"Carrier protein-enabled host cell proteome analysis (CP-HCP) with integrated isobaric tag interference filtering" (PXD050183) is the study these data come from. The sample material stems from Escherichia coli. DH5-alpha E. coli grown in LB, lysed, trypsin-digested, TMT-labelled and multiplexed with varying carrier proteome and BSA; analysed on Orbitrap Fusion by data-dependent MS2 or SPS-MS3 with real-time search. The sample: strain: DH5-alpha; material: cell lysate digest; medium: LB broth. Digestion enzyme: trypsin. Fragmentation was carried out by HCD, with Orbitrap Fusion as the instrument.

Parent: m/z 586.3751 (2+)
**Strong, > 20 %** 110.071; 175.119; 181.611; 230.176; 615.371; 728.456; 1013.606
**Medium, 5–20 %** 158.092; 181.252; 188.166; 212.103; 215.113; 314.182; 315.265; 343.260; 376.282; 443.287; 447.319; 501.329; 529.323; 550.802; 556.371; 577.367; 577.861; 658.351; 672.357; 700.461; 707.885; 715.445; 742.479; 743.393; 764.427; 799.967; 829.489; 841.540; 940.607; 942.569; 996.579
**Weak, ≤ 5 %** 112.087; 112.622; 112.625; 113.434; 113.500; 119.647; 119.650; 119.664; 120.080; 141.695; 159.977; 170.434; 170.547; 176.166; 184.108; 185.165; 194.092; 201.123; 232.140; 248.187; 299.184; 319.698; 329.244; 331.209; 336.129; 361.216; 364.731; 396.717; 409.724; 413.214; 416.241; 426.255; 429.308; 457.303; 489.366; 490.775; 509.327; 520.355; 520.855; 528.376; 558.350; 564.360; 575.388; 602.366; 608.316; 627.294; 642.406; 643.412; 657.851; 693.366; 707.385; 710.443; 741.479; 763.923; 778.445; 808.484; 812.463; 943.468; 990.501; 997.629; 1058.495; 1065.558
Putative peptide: (+229.16)-LNGTIIVGR (0.99)
Modified residues: a TMT 6/10/11-plex tag on the N-terminus; Molecular formula: C49[13C]4H95N14[15N]O14; Explained intensity: 31%; Cleavages seen: 7 of 8; Source protein: Fumarate hydratase class I, aerobic (fumA, Q8X4P8); Taxon: Escherichia coli; Measured neutral mass: 1170.736 Da; Cleavage: one end was not made by the enzyme; Order not shown by the fragments: G3-T4
Fragment matches: {"immonium R-NH3": 112.09, "y1-NH3": 158.09, "y1": 175.12, "y2-NH3": 215.11, "y2": 232.14, "y3-NH3": 314.18, "a1": 315.27, "y3": 331.21, "b1": 343.26, "a2": 429.31, "b2": 457.30, "precursor-H2O^2+": 577.37, "precursor-NH3^2+": 577.86, "b4": 615.37, "a5": 700.46, "b5-H2O": 710.44, "y7": 715.45, "b5": 728.46, "y8-NH3": 812.46, "y8": 829.49, "b6": 841.54, "b7": 940.61, "b8": 997.63}